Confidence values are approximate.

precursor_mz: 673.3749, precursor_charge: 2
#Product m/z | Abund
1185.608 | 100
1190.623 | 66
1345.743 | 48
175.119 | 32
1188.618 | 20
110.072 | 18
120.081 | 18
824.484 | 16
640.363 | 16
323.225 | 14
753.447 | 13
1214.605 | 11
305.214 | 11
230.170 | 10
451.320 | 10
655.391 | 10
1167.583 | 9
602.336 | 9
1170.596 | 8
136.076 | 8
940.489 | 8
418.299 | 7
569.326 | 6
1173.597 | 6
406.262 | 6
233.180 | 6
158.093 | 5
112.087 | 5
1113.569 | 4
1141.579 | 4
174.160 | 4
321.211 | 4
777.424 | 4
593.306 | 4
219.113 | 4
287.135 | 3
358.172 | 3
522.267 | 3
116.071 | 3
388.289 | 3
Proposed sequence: (+304.21)-TYALAFAER (99%)
Chemical formula: C56[13C]7H97N13[15N]2O17
Monoisotopic mass: 1344.7362 Da
Precursor mass error: -0.7 ppm
Backbone bonds with an ion: 6 of 8
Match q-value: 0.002
Protein: Peroxisomal multifunctional enzyme type 2 (HSD17B4, A0A9F2N745)
Species: Python bivittatus
Neutral mass: 1344.735 Da
Order not fixed by the main ion series: F6-E8
Interpreted peaks: {"precursor": 1345.743, "y1": 175.119, "immonium F": 120.081, "b5": 824.484, "b3": 640.363, "b4": 753.447, "tag ion": 305.214, "immonium Y": 136.076, "y8": 940.489, "b2": 569.326, "b1": 406.262, "y1-NH3": 158.093, "immonium R-NH3": 112.087, "y7": 777.424, "y5": 593.306, "y2-NH3": 287.135, "y3-NH3": 358.172, "y4": 522.267}

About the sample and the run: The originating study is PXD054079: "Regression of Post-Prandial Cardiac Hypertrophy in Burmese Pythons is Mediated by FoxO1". Organism(s): Python bivittatus. The peptides come from proteins digested with trypsin. Spectra were acquired on Q Exactive HF-X. Fragment m/z values are singly charged equivalents where a charge could be assigned, and as recorded otherwise.